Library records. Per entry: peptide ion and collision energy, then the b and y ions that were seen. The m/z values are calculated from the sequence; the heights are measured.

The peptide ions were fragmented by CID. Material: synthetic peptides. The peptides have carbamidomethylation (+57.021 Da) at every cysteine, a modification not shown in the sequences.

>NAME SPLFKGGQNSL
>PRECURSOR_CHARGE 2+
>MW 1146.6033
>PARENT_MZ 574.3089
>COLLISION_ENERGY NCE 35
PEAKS
185.092  12.4 "b2"
219.134  16.0 "y2"
287.173  0.3 "b5^2"
298.176  50.1 "b3"
333.177  8.3 "y3"
344.195  0.2 "b7^2"
352.190  0.2 "y7^2"
408.224  7.4 "b8^2"
445.245  79.4 "b4"
461.235  7.8 "y4"
465.246  15.9 "b9^2"
482.267  59.9 "y9^2"
508.762  73.3 "b10^2"
518.257  15.4 "y5"
530.793  49.0 "y10^2"
630.361  4.5 "b6"
687.382  10.9 "b7"
703.373  77.1 "y7"
815.441  41.8 "b8"
850.442  100.0 "y8"
929.484  33.2 "b9"
963.526  40.9 "y9"
1016.516  7.9 "b10"
1060.579  0.2 "y10"

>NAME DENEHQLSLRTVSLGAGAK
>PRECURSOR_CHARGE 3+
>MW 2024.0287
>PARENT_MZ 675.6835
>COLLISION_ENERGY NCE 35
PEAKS
202.119  0.1 "y5^2"
218.150  1.0 "y2"
245.077  4.8 "b2"
275.171  3.5 "y3"
302.177  0.5 "y7^2"
313.114  0.4 "b5^2"
346.208  2.3 "y4"
351.711  0.6 "y8^2"
359.120  3.8 "b3"
377.144  1.1 "b6^2"
402.235  0.3 "y9^2"
403.230  4.6 "y5"
477.202  0.7 "b8^2"
480.285  5.3 "y10^2"
488.162  4.9 "b4"
516.314  4.3 "y6"
536.827  8.5 "y11^2"
580.343  25.9 "y12^2"
603.346  18.8 "y7"
611.794  4.6 "b10^2"
636.885  25.1 "y13^2"
662.318  5.3 "b11^2"
700.915  64.9 "y14^2"
702.414  7.3 "y8"
711.852  8.3 "b12^2"
753.280  11.8 "b6"
755.368  6.3 "b13^2"
769.444  100.0 "y15^2"
803.462  12.2 "y9"
811.910  3.9 "b14^2"
833.965  34.9 "y16^2"
840.421  12.7 "b15^2"
866.364  10.2 "b7"
875.940  8.3 "b16^2"
890.987  44.2 "y17^2"
904.450  23.9 "b17^2"
939.969  18.5 "b18^2"
953.396  2.6 "b8"
955.508  0.8 "y18^2"
959.563  1.0 "y10"
1066.480  1.1 "b9"
1072.647  0.5 "y11"
1159.679  1.0 "y12"
1222.581  0.7 "b10"
1272.763  2.0 "y13"
1323.629  0.1 "b11"
1400.822  0.4 "y14"
1422.697  0.3 "b12"
1509.729  0.1 "b13"
1622.813  0.1 "b14"

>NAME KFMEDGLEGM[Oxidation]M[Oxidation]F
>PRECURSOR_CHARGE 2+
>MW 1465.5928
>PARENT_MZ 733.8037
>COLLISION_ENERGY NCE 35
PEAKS
276.171  2.9 "b2"
313.122  30.2 "y2"
354.655  0.8 "b6^2"
407.211  9.7 "b3"
411.197  0.1 "b7^2"
460.157  6.7 "y3"
504.229  0.5 "b9^2"
517.179  49.2 "y4"
536.254  15.6 "b4"
577.746  11.1 "b10^2"
646.221  29.2 "y5"
651.264  100.0 "b11^2"
651.281  100.0 "b5"
708.302  4.8 "b6"
759.305  4.1 "y6"
816.327  23.5 "y7"
821.386  63.0 "b7"
931.354  24.3 "y8"
950.429  95.1 "b8"
1007.450  8.6 "b9"
1060.396  21.4 "y9"
1154.486  40.7 "b10"
1191.437  7.4 "y10"
1301.521  1.6 "b11"
1338.505  0.5 "y11"

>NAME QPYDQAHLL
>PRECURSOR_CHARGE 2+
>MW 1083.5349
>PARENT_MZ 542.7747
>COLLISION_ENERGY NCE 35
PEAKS
226.119  3.4 "b2"
227.145  2.9 "y4^2"
245.186  12.1 "y2"
291.174  0.6 "y5^2"
348.687  3.9 "y6^2"
382.245  33.6 "y3"
389.182  3.6 "b3"
420.685  8.2 "b7^2"
430.219  72.4 "y7^2"
453.282  44.3 "y4"
477.227  100.0 "b8^2"
478.745  11.6 "y8^2"
504.209  5.7 "b4"
581.341  19.7 "y5"
632.267  0.2 "b5"
696.367  21.6 "y6"
703.305  0.3 "b6"
840.363  5.4 "b7"
859.431  9.9 "y7"
953.448  3.9 "b8"
956.484  0.1 "y8"

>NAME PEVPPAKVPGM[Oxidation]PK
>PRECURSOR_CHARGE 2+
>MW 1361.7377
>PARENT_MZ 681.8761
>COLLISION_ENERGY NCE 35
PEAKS
227.103  13.5 "b2"
244.166  9.7 "y2"
326.171  14.6 "b3"
360.208  0.8 "b7^2"
391.201  1.7 "y3"
422.241  1.3 "y8^2"
423.224  4.5 "b4"
448.222  3.0 "y4"
458.269  1.3 "b9^2"
470.768  6.2 "y9^2"
519.294  100.0 "y10^2"
545.275  16.4 "y5"
560.297  5.9 "b11^2"
568.828  44.0 "y11^2"
591.314  2.2 "b6"
608.823  4.0 "b12^2"
633.350  7.9 "y12^2"
644.344  8.2 "y6"
719.409  3.6 "b7"
772.439  4.6 "y7"
818.477  8.6 "b8"
843.476  2.4 "y8"
915.530  1.7 "b9"
940.528  14.5 "y9"
972.551  1.3 "b10"
1037.581  49.7 "y10"
1119.587  18.8 "b11"
1136.650  2.6 "y11"
1216.639  2.4 "b12"
1265.692  0.7 "y12"

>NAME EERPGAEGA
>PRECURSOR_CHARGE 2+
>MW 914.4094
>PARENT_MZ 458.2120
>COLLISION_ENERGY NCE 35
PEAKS
147.076  61.4 "y2"
259.092  12.6 "b2"
276.119  42.4 "y3"
320.656  1.7 "b6^2"
329.169  11.1 "y7^2"
347.156  15.9 "y4"
385.177  15.8 "b7^2"
413.688  56.7 "b8^2"
415.194  49.1 "b3"
501.230  100.0 "y6"
512.246  1.2 "b4"
569.268  1.3 "b5"
640.305  13.0 "b6"
657.331  23.1 "y7"
769.348  15.7 "b7"
826.369  4.1 "b8"

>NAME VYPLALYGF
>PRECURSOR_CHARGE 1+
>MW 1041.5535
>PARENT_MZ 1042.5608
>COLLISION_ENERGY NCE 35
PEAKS
360.192  0.4 "b3"
544.313  14.6 "b5"
570.292  4.8 "y5"
657.397  70.6 "b6"
683.376  0.3 "y6"
780.429  88.9 "y7"
820.460  100.0 "b7"
877.482  51.9 "b8"
943.492  1.3 "y8"

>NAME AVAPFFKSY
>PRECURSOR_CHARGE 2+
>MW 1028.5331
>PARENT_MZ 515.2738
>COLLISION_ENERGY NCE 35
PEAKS
171.113  17.7 "b2"
182.081  3.5 "y1"
242.150  27.7 "b3"
269.113  4.0 "y2"
339.203  0.6 "b4"
346.176  0.9 "y5^2"
394.703  50.8 "y6^2"
397.208  3.5 "y3"
424.737  1.3 "b8^2"
430.221  95.2 "y7^2"
479.755  0.7 "y8^2"
486.271  2.2 "b5"
544.277  3.3 "y4"
633.340  3.6 "b6"
691.345  3.0 "y5"
761.434  5.7 "b7"
788.398  100.0 "y6"
848.466  7.1 "b8"
859.435  37.4 "y7"
958.503  0.1 "y8"